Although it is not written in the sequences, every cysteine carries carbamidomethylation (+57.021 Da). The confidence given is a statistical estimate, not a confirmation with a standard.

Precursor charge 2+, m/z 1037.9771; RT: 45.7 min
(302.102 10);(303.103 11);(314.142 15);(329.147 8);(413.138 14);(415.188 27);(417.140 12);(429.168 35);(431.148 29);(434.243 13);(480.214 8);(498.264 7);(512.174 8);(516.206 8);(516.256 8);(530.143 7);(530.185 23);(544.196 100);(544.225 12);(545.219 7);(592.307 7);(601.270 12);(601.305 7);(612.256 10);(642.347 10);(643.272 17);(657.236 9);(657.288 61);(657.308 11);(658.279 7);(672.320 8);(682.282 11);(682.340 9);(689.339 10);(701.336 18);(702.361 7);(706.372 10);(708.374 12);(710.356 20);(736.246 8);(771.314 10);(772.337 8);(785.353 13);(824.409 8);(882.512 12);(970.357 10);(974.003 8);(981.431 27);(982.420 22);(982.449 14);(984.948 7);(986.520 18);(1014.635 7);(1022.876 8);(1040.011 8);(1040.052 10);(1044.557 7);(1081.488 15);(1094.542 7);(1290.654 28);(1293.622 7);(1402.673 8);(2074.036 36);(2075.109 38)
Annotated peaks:
434.243,y4
592.307,y6 +GT
706.372,y7 +N
981.431,y9 +CD
1290.654,y12 +PIV
314.142,b3 +[Acetyl]-AEA
429.168,b4 +D
544.196,b5 +D
657.288,b6 +I
785.353,b7 +Q
1094.542,b10 +PIV
689.339,y7-NH3
701.336,y13-NH3 2+
302.102,int(ADD)
415.188,int(ADDI)
431.148,int(EADD)
Possible identities:
1. [Acetyl]-AEADDIQPIVCDNGTGMVK	0.90
Molecular formula: C85H139N23O33S2; Monoisotopic mass: 2073.9347 Da; Error: +2.4 ppm; Intensity explained: 43%; Backbone bonds with an ion: 9 of 18; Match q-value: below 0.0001

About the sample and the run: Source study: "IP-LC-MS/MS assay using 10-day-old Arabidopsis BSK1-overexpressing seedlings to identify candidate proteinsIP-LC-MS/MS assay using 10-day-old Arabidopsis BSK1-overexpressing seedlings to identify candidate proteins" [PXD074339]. Species sampled: Arabidopsis thaliana. The sample: material: seedlings; time: 10 days; extract: anti-GFP immunoprecipitation. Proteins were cut into peptides with trypsin. Instrument = timsTOF Pro; fragmentation = CID.